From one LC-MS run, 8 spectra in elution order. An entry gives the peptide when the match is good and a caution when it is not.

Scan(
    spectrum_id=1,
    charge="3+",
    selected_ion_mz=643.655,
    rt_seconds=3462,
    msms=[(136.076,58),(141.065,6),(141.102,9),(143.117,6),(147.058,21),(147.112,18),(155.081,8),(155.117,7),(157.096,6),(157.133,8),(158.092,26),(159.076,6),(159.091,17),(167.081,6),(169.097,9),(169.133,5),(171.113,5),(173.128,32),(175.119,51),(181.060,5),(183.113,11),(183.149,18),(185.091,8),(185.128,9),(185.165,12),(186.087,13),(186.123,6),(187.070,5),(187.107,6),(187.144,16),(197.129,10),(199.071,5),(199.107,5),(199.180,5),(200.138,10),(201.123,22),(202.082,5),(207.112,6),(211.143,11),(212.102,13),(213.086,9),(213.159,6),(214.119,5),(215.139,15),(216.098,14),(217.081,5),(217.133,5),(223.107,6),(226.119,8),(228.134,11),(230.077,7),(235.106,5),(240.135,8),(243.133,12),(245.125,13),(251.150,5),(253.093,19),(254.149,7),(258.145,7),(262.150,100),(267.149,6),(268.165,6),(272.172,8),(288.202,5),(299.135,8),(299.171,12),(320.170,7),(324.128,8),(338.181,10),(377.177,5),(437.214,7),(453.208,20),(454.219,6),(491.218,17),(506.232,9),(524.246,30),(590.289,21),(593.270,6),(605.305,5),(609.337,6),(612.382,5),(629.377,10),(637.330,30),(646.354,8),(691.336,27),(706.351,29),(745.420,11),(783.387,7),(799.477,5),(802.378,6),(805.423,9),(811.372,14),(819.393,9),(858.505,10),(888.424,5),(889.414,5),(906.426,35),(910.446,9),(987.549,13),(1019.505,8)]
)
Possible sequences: unidentified

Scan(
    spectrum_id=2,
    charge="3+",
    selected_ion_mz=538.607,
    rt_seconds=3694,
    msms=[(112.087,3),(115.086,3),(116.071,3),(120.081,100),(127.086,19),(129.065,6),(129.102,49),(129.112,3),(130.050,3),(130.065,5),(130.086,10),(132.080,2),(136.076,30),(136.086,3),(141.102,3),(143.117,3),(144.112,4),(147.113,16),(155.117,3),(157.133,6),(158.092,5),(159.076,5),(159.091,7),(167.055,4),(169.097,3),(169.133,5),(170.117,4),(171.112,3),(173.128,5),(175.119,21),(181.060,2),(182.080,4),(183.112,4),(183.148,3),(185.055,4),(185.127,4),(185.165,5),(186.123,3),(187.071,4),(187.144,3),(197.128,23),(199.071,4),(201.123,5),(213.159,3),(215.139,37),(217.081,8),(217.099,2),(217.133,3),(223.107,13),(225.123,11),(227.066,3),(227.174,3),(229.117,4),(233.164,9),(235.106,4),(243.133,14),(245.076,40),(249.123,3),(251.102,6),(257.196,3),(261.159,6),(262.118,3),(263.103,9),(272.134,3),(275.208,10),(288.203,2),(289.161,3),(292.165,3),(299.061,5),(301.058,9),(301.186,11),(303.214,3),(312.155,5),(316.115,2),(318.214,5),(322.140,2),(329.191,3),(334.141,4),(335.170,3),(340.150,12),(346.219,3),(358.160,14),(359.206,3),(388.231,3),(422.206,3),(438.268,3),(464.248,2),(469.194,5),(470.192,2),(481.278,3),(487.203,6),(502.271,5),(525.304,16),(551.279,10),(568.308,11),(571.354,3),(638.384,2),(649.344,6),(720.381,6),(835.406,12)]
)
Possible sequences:
#1 EIDEIFDAISYK(+43.01)K, fairly confident
Mods: carbamylation on K12; Intensity explained: 45%
Assigned peaks: F immonium (120.081) | y_1-H2O (129.102) | y_1-NH3 (130.086) | Y immonium (136.076) | y_1 (147.113) | a_2 (215.139) | b_2-H2O (225.123) | b_2 (243.133) | y_2-NH3 (301.186) | y_2 (318.214) | internal-FDA (334.141) | b_3-H2O (340.150) | b_3 (358.160) | internal-SYK(+43.01) (422.206) | y_3-NH3 (464.248) | b_4-H2O (469.194) | y_3 (481.278) | b_4 (487.203) | y_4-NH3 (551.279) | y_4 (568.308)

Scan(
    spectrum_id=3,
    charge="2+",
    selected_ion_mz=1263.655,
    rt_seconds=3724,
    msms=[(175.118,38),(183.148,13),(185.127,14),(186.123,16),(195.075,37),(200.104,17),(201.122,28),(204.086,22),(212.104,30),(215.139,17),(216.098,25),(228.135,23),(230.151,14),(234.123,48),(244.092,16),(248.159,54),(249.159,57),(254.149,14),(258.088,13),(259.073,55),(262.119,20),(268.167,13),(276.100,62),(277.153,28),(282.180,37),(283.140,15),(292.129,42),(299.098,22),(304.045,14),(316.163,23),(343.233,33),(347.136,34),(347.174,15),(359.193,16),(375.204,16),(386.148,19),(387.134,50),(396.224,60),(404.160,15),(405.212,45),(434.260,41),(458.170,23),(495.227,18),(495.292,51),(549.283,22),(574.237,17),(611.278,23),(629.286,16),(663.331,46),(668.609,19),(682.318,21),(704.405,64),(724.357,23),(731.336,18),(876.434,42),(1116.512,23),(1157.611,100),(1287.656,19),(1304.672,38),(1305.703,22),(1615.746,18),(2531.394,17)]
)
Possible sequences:
#1 LYQM(+15.99)QASGTLLFPAINVNDSVTK, leaning
#2 LYQMQANGSLLFPAINVNDSVTK selected as M+3, doubtful
The evidence is split between these peptides.
Assigned peaks (top candidate): internal-ASG (216.098) | y_2-H2O (230.151) | y_2 (248.159) | a_2 (249.159) | b_2 (277.153) | internal-PAI (282.180) | internal-FPA (316.163) | internal-M(+15.99)QA (347.136) | internal-SGTL (359.193) | internal-PAIN (396.224) | internal-QM(+15.99)Q (404.160) | b_3 (405.212) | y_4 (434.260) | internal-PAINV (495.292) | y_5 (549.283) | y_6 (663.331) | y_8 (876.434) | y_11 (1157.611) | y_12-NH3 (1287.656) | y_12 (1304.672)

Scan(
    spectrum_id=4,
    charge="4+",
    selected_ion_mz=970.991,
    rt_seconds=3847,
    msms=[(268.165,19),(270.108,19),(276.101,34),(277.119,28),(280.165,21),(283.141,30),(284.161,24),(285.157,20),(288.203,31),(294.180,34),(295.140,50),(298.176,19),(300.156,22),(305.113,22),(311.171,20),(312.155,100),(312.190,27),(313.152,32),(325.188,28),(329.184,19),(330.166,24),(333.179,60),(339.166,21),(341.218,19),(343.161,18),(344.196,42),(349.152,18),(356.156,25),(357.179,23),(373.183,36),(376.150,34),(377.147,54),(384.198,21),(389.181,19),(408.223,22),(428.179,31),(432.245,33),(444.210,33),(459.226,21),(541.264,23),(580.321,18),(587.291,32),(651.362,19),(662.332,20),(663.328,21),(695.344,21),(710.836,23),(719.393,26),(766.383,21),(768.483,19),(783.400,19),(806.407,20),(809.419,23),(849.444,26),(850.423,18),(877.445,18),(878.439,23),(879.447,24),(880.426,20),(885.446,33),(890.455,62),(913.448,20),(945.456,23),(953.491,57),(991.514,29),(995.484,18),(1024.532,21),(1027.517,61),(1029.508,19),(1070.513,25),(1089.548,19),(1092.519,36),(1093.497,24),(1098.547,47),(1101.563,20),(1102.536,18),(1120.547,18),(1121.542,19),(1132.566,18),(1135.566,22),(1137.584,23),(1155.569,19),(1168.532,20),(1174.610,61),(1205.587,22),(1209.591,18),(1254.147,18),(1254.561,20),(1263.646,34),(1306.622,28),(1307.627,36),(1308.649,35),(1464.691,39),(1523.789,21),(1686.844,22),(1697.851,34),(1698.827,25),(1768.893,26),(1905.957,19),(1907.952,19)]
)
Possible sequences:
#1 DTINPTLM(+15.99)QTLEGTPVFVHAGPFANIAHGNSSIVADK selected as M+2, fairly confident
Mods: oxidation on M8; Intensity explained: 44%
Assigned peaks: internal-TPV-H2O (280.165) | internal-PTL-H2O (294.180) | internal-NPT-H2O (295.140) | internal-TPV (298.176) | internal-LEG (300.156) | internal-TIN-H2O (311.171) | b_3-H2O (312.155) | internal-PTL (312.190) | internal-NPT (313.152) | internal-INP (325.188) | internal-TIN (329.184) | b_3 (330.166) | y_3 (333.179) | internal-PVF (344.196) | internal-M(+15.99)QT (377.147) | y_8-H2O^2+ (408.223) | y_4 (432.245) | b_4 (444.210) | internal-PTLM(+15.99) (459.226) | b_5 (541.264) | internal-PVFVH (580.321) | internal-PVFVHA (651.362) | y_7 (719.393) | y_23^3+ (783.400) | y_17^2+ (849.444) | y_9 (890.455) | y_19^2+ (953.491) | y_10 (1027.517) | y_11 (1098.547) | y_23^2+ (1174.610) | y_13-NH3 (1308.649) | b_29^2+ (1523.789) | y_17 (1697.851) | y_18 (1768.893) | y_19 (1905.957)

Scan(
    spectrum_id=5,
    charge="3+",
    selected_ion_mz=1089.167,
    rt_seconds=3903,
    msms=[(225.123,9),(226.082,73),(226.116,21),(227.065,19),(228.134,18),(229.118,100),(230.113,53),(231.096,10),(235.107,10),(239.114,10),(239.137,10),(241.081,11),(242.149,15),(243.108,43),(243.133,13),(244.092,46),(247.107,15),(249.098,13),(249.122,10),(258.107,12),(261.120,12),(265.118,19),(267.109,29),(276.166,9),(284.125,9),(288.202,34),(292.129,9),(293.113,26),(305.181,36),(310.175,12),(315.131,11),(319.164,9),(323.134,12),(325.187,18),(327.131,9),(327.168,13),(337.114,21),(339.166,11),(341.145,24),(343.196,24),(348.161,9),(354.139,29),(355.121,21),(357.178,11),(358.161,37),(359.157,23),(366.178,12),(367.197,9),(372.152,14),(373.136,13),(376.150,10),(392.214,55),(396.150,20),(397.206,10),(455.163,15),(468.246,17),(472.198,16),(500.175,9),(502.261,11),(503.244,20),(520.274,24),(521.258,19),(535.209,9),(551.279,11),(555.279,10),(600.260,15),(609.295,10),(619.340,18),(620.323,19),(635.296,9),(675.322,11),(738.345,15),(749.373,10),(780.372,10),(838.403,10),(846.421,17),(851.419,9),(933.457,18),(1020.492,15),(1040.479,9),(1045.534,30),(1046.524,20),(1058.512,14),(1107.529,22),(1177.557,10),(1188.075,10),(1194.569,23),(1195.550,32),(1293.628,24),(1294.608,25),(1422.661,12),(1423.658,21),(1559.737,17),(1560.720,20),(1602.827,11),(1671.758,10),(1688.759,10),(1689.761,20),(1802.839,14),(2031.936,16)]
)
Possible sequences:
#1 DIENQYETQITQ(+0.98)IEHEVSSSGQEVQSSAK, tentative
#2 DIENQYETQ(+0.98)ITQIEHEVSSSGQEVQSSAK, doubtful
#3 DIENQYETQITQIEHEVSSSGQEVQSSAK selected as M+1, doubtful
Assigned peaks (top candidate): b_2 (229.118) | y_3 (305.181) | y_6^2+ (310.175) | internal-GQE (315.131) | internal-TQI-H2O (325.187) | internal-IEN-H2O (339.166) | internal-ETQ-H2O (341.145) | internal-TQI (343.196) | internal-ENQ-H2O (354.139) | internal-IEN (357.178) | b_3 (358.161) | internal-ETQ (359.157) | y_7-NH3^2+ (366.178) | internal-ENQ (372.152) | y_4 (392.214) | internal-EHE (396.150) | b_4 (472.198) | y_5-H2O (502.261) | y_5-NH3 (503.244) | y_5 (520.274) | b_5 (600.260) | y_6 (619.340) | y_15^2+ (780.372) | y_9 (933.457) | y_10 (1020.492) | y_11 (1107.529) | y_12 (1194.569) | b_21^2+ (1195.550) | y_13 (1293.628) | y_14 (1422.661) | y_15 (1559.737) | b_13-NH3 (1560.720) | y_16-NH3 (1671.758) | y_16 (1688.759) | b_14-NH3 (1689.761) | y_19 (2031.936)

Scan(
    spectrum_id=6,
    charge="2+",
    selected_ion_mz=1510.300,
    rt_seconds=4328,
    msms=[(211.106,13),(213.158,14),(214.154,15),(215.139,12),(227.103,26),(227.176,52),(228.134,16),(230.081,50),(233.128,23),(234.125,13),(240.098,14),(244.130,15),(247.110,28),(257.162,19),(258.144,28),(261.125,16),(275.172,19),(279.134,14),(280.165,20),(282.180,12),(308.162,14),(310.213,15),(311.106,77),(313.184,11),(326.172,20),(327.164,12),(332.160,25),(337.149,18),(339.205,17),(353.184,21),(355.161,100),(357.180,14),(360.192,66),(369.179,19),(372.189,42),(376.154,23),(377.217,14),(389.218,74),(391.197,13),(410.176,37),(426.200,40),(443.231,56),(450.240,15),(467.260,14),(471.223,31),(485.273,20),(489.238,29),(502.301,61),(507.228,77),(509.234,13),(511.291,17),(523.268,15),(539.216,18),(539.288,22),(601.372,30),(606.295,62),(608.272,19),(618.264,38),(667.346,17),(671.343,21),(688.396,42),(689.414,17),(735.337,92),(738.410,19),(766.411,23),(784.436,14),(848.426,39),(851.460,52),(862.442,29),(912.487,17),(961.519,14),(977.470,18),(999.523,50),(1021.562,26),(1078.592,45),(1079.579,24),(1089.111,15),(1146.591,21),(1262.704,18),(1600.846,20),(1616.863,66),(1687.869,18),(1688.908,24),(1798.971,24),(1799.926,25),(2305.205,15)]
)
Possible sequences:
#1 LLEPVYM(+15.99)VEIQAPEQALGGIYSVLNQK selected as M+1, confident
Mods: oxidation on M7; Intensity explained: 53%
Assigned peaks: b_2 (227.176) | internal-LGG (228.134) | y_2-H2O (257.162) | y_2-NH3 (258.144) | y_2 (275.172) | internal-EPV-H2O (308.162) | internal-EPV (326.172) | internal-PEQ-H2O (337.149) | internal-PEQ (355.161) | internal-PVY (360.192) | y_3-NH3 (372.189) | internal-M(+15.99)VE (376.154) | y_3 (389.218) | internal-GGIY (391.197) | internal-VYM(+15.99) (410.176) | internal-QAPE (426.200) | y_4-NH3 (485.273) | internal-EPVY (489.238) | y_4 (502.301) | internal-PVYM(+15.99) (507.228) | internal-YM(+15.99)VE (539.216) | y_5 (601.372) | internal-PVYM(+15.99)V (606.295) | y_6 (688.396) | internal-PVYM(+15.99)VE (735.337) | y_7 (851.460) | b_7 (862.442) | b_8 (961.519) | y_9 (1021.562) | y_10 (1078.592) | y_12 (1262.704) | y_15 (1616.863) | y_16 (1687.869)

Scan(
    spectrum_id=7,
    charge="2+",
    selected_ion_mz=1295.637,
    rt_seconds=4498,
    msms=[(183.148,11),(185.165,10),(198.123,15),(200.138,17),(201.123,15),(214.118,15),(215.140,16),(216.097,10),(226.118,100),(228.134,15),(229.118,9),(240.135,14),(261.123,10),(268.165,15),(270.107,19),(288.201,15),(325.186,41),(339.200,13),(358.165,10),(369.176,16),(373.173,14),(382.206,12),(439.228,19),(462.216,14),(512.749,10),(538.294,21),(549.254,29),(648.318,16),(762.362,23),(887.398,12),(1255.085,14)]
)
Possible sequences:
#1 GVPQINVC(+57.02)FDIDANGILNVSAEDK selected as M+2, tentative
#2 GVPQINVC(+57.02)FDIDAN(+0.98)GILNVSAEDK selected as M+1, doubtful
A deamidated peptide is hard to tell from a heavier isotope of the unmodified one.
Assigned peaks (top candidate): y_3-H2O (373.173) | b_4 (382.206) | y_4 (462.216) | y_5 (549.254) | y_6 (648.318) | y_7 (762.362)

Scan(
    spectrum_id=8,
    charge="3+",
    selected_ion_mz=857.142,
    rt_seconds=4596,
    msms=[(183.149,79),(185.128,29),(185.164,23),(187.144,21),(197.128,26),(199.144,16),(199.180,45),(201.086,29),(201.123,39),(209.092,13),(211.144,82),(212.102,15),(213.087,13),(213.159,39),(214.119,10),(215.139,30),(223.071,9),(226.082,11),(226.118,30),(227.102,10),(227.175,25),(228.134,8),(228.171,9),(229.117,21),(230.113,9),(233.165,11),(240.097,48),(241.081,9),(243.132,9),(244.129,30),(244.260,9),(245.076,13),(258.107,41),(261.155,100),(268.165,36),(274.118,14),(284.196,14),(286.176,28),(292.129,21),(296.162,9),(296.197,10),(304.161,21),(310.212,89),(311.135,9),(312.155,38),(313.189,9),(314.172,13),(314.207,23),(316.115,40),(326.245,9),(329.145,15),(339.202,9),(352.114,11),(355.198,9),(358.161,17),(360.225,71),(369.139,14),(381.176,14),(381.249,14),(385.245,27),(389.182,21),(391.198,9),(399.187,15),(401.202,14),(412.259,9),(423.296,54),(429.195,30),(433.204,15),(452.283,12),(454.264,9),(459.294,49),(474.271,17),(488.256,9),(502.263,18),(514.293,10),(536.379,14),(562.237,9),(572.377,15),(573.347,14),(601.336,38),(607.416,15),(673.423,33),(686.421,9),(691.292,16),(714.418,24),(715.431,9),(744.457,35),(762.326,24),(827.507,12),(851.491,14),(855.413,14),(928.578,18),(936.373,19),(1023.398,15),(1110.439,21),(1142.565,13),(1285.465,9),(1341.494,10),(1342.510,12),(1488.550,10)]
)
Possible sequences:
#1 SGFPIVIIAEDIEQEALATLVVNK, confident
Mods: none; Intensity explained: 44%
Assigned peaks: y_2-NH3 (244.129) | y_2 (261.155) | internal-LAT-H2O (268.165) | b_3-H2O (274.118) | internal-LAT (286.176) | b_3 (292.129) | internal-IAE-H2O (296.162) | internal-TLV-H2O (296.197) | internal-PIV (310.212) | internal-QEA-H2O (311.135) | internal-VVN (313.189) | internal-IAE (314.172) | internal-TLV (314.207) | internal-AED (316.115) | internal-IVI (326.245) | internal-QEA (329.145) | internal-EDI (358.161) | y_3 (360.225) | internal-ATLV (385.245) | b_4 (389.182) | internal-PIVI (423.296) | internal-IAED (429.195) | y_4 (459.294) | a_5 (474.271) | b_5 (502.263) | internal-PIVII (536.379) | y_5 (572.377) | b_6 (601.336) | internal-PIVIIA (607.416) | y_6 (673.423) | a_7 (686.421) | b_7 (714.418) | y_7 (744.457) | b_8 (827.507) | y_9 (928.578)

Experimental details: Protease for the digest: trypsin. The method of fragmentation was HCD.